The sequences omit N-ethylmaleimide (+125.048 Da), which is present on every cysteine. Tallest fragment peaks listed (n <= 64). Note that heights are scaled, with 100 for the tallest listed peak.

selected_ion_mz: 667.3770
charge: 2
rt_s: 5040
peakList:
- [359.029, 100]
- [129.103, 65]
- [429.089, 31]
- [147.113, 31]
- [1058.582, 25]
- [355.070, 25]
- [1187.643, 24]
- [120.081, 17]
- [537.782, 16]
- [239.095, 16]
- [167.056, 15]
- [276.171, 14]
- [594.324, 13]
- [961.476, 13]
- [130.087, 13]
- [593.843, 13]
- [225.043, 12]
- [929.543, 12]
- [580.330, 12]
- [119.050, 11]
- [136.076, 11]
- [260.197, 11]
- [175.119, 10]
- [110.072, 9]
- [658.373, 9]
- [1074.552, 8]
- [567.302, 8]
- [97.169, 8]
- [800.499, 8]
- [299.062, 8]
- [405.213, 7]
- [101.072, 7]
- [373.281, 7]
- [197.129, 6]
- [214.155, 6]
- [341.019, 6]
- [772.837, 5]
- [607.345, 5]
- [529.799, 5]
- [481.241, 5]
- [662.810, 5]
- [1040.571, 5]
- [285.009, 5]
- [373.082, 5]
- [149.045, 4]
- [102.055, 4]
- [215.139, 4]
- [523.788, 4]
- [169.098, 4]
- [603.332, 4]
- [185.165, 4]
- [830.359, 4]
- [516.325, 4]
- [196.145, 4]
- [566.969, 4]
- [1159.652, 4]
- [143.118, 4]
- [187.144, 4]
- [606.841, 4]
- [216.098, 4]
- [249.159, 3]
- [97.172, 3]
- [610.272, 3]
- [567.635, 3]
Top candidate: FKEEGVRDIIK
P(correct): 99%
Close rivals: none close
Modified residues: none
Calculated monoisotopic mass: 1332.7402 Da
Error: -0.5 ppm
Backbone bonds with an ion: 7 of 10
Protein match: Isoleucine--tRNA ligase, cytoplasmic (IleRS, Q8MSW0)
Location: 650-660
Species: Drosophila melanogaster
Neutral mass: 1332.739 Da
Order not fixed by the main ion series: G5-D8
Peak labels:
129.103,y1-H2O
147.113,y1
1058.582,y9
1187.643,b10
120.081,immonium F
537.782,b9++
276.171,b2
594.324,b10++
961.476,b8
130.087,y1-NH3
593.843,y10++
929.543,y8
260.197,y2
658.373,p-H2O++
1074.552,b9
800.499,y7
405.213,b3
373.281,y3
529.799,y9++
481.241,b8++
1040.571,y9-H2O
102.055,immonium E
1159.652,a10

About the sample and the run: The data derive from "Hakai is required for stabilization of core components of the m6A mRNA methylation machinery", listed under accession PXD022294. Organism(s): Drosophila melanogaster. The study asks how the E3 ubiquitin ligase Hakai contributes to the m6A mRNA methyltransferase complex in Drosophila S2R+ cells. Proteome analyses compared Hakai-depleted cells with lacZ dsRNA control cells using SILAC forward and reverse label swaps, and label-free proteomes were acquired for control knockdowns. Recorded for this sample: strain: S2R+; material: cells; genotype: control knockdown (lacZ dsRNA). Proteins were digested with trypsin. Instrument and fragmentation method: Q Exactive Plus, HCD.